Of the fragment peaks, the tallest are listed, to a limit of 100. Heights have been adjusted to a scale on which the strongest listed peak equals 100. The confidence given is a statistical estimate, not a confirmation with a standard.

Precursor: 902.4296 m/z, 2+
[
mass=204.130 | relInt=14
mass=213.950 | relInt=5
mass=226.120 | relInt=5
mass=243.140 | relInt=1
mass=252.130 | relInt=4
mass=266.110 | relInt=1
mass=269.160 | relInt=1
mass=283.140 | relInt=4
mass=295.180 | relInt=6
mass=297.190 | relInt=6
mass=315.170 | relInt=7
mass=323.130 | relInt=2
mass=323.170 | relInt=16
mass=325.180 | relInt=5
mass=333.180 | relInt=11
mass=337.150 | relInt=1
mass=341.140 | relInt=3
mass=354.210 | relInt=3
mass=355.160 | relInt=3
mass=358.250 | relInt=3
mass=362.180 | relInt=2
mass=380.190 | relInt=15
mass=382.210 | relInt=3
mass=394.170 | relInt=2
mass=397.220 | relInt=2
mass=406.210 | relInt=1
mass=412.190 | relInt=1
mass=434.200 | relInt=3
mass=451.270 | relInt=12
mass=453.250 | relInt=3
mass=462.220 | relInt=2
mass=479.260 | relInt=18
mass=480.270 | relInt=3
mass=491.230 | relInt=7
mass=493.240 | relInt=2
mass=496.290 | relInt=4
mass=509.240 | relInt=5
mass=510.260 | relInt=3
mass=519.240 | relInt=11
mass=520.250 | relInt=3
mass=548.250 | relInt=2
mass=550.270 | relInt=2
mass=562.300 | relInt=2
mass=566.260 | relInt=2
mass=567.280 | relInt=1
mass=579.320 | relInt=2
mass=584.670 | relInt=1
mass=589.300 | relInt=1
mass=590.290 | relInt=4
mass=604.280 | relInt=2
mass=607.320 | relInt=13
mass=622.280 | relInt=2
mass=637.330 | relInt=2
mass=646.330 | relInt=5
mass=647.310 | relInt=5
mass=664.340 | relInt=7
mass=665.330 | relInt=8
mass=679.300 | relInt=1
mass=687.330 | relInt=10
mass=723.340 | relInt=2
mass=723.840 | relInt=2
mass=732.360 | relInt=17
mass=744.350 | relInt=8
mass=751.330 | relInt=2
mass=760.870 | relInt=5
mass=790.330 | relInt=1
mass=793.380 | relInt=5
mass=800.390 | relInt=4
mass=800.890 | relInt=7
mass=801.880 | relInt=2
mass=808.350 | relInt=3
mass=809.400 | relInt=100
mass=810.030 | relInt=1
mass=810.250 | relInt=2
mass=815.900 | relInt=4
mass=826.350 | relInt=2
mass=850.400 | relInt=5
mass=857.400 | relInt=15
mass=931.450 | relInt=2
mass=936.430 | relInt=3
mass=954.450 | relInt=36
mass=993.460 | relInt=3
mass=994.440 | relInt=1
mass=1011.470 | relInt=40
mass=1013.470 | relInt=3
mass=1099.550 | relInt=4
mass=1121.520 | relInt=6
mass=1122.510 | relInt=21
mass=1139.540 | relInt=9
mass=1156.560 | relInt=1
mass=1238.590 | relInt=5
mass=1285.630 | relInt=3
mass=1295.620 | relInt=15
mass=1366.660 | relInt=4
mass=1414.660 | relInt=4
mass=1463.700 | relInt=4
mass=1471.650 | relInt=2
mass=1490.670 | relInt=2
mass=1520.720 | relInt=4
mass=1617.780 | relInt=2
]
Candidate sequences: {"GEPGPAGVQGPP[Oxidation]GPAGEEGK": "probable, 90%"}
PTMs: oxidation on P12
Precursor mass error: +0.6 ppm
Cleavages seen: 15 of 19
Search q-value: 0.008
Neutral mass: 1802.845 Da
Order not shown by the fragments: G1-E2, P14-A15, E18-K20
Matched peaks: 809.400 -> y18^2, 1011.470 -> y11, 954.450 -> y10, 1122.510 -> y12-NH3, 479.260 -> internal PGPAGV, 732.360 -> y16^2, 323.170 -> internal PGPA, 1295.620 -> y14, 857.400 -> y9, 380.190 -> internal PGPAG, 519.240 -> y5, 333.180 -> y3, 687.330 -> y7, 1139.540 -> y12, 744.350 -> y8, 665.330 -> b8, 800.890 -> y18-NH3^2, 491.230 -> b6-H2O, 315.170 -> y3-H2O, 1121.520 -> y12-H2O, 1238.590 -> y13, 760.870 -> y17^2, 226.120 -> internal GPA, 509.240 -> b6, 647.310 -> b8-H2O, 850.400 -> b10, 793.380 -> b9, 1520.720 -> y17, 800.390 -> y18-H2O^2, 1463.700 -> y16, 1366.660 -> y15, 283.140 -> internal QGP, 355.160 -> internal PAGE, 341.140 -> b4, 993.460 -> y11-H2O, 382.210 -> internal VQGP, 1285.630 -> b15, 936.430 -> y10-H2O, 548.250 -> b7-H2O, 566.260 -> b7, 323.130 -> b4-H2O, 462.220 -> y4, 493.240 -> internal PP[Oxidation]GPAG, 723.840 -> y16-NH3^2, 1617.780 -> y18, 637.330 -> a8, 266.110 -> b3-H2O, 994.440 -> y11-NH3

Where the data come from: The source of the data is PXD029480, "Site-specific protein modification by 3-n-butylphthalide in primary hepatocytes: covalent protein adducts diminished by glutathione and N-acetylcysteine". Derived from Rattus norvegicus. Cleavage enzyme: trypsin. The instrument was Q Exactive HF-X.